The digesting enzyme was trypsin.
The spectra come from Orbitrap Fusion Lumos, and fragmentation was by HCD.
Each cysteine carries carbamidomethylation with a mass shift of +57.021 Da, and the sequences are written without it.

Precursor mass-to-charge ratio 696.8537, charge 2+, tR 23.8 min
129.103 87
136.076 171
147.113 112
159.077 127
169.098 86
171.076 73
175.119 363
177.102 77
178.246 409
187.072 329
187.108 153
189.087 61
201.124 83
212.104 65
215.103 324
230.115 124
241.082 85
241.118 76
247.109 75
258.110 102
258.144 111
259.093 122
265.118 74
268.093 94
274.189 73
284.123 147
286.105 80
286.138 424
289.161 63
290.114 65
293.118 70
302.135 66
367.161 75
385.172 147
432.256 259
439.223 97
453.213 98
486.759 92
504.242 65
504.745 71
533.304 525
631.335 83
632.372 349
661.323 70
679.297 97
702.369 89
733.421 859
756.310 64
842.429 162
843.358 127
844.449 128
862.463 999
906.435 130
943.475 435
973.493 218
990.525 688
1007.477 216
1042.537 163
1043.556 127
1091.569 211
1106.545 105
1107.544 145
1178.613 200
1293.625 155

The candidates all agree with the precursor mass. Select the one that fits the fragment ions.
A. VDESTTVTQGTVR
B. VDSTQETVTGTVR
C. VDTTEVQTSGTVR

Result: B, VDSTQETVTGTVR. Matches (b and y ions) = 6 for A, 13 for B and 6 for C.

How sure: 0.99
Ion assignments: y1 175.119; y2 274.189; y4 432.256; y5 533.304; y6 632.372; y7 733.421; y8 862.463; y9 990.525; y10 1091.569; y11 1178.613; y12 1293.625; b2 215.103; b3 302.135; y8-H2O 844.449; y9-NH3 973.493; y9-H2O(2+) 486.759; b3-H2O 284.123; b4-H2O 385.172; a2 187.108; int TG 159.077; int ST-H2O 171.076; int ST 189.087; int TV 201.124; int TQ-H2O 212.104; int TQ 230.115; int QE 258.110; int VTG 258.144